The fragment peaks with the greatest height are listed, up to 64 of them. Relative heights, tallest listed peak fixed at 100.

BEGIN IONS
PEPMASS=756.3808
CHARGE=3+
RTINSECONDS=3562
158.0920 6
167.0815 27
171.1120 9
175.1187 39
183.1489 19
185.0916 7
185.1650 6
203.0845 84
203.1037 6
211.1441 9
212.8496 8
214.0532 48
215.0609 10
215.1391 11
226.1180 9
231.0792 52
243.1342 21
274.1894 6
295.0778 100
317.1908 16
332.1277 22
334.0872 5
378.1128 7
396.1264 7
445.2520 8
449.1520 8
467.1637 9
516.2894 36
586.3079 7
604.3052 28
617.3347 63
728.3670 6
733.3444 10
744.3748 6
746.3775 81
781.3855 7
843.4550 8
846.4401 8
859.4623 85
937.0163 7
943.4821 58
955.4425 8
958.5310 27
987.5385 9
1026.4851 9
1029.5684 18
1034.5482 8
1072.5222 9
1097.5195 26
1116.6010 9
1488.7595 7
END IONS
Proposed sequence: M(+15.99)M(+15.99)TAVGRPQFSAVLETAQAAR
Conf.: high
Mods: oxidation on M1 and oxidation on M2
Elemental formula: C95H159N29O31S2
Calculated mass: 2266.1198 Da
Precursor error: +0.3 ppm
Share of listed intensity explained: 59%
Backbone bonds with an ion: 13 of 20
Precursor neutral mass: 2266.121 Da
Order taken from the database: V5-F10
Peak assignments: 158.0920 [y1-NH3], 171.1120 [int(AV)], 175.1187 [y1], 215.1391 [int(LE-CO)], 226.1180 [int(PQ)], 231.0792 [b2-CH4SO], 243.1342 [int(LE)], 295.0778 [b2], 317.1908 [y3], 332.1277 [b3-CH4SO], 378.1128 [b3-H2O], 396.1264 [b3], 445.2520 [y4], 449.1520 [b4-H2O], 467.1637 [b4], 516.2894 [y5], 617.3347 [y6], 728.3670 [y7-H2O], 746.3775 [y7], 859.4623 [y8], 958.5310 [y9], 1029.5684 [y10], 1116.6010 [y11]

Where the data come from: The material is from Microbacterium sp. Sample conditions: strain: HG3. Digestion protease: trypsin. Data were collected on Q Exactive HF.